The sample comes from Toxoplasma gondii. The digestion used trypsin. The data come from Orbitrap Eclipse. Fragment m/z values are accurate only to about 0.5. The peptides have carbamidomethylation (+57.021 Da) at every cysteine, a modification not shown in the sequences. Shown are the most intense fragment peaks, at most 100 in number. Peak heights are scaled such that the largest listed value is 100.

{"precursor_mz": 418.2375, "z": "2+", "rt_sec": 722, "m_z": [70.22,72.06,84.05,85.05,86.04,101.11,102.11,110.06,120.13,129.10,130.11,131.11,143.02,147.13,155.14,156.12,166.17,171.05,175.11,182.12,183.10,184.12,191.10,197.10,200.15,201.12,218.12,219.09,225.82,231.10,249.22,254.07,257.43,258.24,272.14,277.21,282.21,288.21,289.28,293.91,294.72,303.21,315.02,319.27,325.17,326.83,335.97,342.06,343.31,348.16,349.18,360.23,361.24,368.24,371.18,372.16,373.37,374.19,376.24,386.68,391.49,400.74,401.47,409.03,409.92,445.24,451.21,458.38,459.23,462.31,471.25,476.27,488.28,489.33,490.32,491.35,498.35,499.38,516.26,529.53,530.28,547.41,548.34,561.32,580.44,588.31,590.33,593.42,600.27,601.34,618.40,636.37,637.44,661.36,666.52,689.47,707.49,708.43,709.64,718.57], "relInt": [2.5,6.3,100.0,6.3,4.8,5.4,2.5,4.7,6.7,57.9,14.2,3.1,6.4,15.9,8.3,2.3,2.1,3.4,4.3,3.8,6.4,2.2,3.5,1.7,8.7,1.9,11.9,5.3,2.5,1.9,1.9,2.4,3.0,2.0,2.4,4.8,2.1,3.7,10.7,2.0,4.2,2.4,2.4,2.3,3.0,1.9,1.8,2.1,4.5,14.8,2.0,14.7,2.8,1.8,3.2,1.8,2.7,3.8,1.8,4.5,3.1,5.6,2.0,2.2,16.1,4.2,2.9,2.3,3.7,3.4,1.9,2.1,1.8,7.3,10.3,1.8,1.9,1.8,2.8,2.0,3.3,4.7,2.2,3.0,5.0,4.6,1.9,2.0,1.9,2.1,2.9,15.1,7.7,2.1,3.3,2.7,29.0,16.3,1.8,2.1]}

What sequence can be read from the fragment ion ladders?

The neutral mass is 834.460 Da for the 2+ precursor at m/z 418.2375.

y ions in order from the C-terminus, measured from water plus a proton (19.018):
y1 147.13: +128.11 = K/Q
y2 218.12: +70.99 = A
y3 289.28: +71.16 = A
y4 360.23: +70.95 = A
y5 489.33: +129.10 = E
y6 636.37: +147.04 = F
y7 707.49: +71.12 = A
Mass difference, last y ion to MH+: 127.98 = K/Q

b-ion series, N-terminus onward, starting at 1.007 (a proton):
b2 200.15: +199.14 = a gap that could be A + K/Q
b4 476.27: +276.12 = a gap that could be E + F, or E + M(+15.99), or L/I + Y
b5 547.41: +71.14 = A
How far from the last b ion to MH+ minus water? 270.05 = a gap that could be N + R

The match is KAFEAAAK (calculated mass 834.460 Da). The steps do not tell K from Q, so the letters chosen there are not shown by the ladders.

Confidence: confident
Annotated peaks:
y1 +K	147.13
y2 +A	218.12
y3 +A	289.28
y4 +A	360.23
y5 +E	489.33
y6 +F	636.37
y7 +A	707.49
b2 +KA	200.15
b4 +FE	476.27
b5 +A	547.41
y1-18	129.10
y3-17	272.14
b2-18	182.12
b2-17	183.10
b4-17	459.23
b5-17	530.28
b6-17	601.34
a1	101.11
a3	319.27
F immonium	120.13
y4 iso1	361.24
b5 iso1	548.34
y6 iso1	637.44
y7 iso1	708.43